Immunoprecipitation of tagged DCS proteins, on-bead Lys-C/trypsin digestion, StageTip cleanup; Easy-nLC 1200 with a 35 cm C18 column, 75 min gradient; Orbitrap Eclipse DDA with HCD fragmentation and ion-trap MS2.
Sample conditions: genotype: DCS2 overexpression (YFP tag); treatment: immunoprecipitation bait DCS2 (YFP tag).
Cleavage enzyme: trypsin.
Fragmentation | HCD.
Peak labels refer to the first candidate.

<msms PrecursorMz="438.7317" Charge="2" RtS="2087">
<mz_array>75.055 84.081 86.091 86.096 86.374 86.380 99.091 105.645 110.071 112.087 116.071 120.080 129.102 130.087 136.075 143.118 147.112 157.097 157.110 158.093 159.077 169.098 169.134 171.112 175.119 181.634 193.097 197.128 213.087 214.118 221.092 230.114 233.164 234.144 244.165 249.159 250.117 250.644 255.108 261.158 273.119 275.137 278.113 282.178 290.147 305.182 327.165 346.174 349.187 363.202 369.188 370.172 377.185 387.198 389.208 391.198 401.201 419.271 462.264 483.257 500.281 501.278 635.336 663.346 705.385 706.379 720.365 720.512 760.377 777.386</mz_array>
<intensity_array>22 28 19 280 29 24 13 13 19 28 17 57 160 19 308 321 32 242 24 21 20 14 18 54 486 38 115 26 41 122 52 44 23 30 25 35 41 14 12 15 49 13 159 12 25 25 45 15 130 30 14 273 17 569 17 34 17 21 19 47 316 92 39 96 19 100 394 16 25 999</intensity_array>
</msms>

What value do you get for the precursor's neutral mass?
Result 875.449 Da; calc: (m/z − 1.00728) × 2.

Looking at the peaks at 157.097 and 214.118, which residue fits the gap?
The distance between the peaks is 57.021, which fits the residue mass of glycine (G), 57.021.

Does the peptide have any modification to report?
Modifications to report: none.

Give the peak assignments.
mz,ion
175.12,y1+ +R
290.15,y2+ +D
387.20,y3+ +P
500.28,y4+ +L
250.64,y4++
663.35,y5+ +Y
720.37,y6+ +G
777.39,y7+ +G
157.10,b2+ +VG
214.12,b3+ +G
377.19,b4+ +Y
157.11,y1-H2O+
158.09,y1-NH3+
273.12,y2-NH3+
369.19,y3-H2O+
370.17,y3-NH3+
483.26,y4-NH3+
129.10,a2+
349.19,a4+
193.10,internal-GY-CO
213.09,internal-PD
221.09,internal-GY
278.11,internal-GGY
391.20,internal-GGYL
86.10,immonium L/I
112.09,immonium R-NH3
136.08,immonium Y

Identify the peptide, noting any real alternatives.
1. VGGYLPDR - confident, 99%

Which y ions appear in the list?
y1, y2, y3, y4, y5, y6 and y7.

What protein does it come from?
Importin beta-like SAD2 (SAD2, F4IRR2), residues 314 to 321; it is shared, with other genes numbering 1.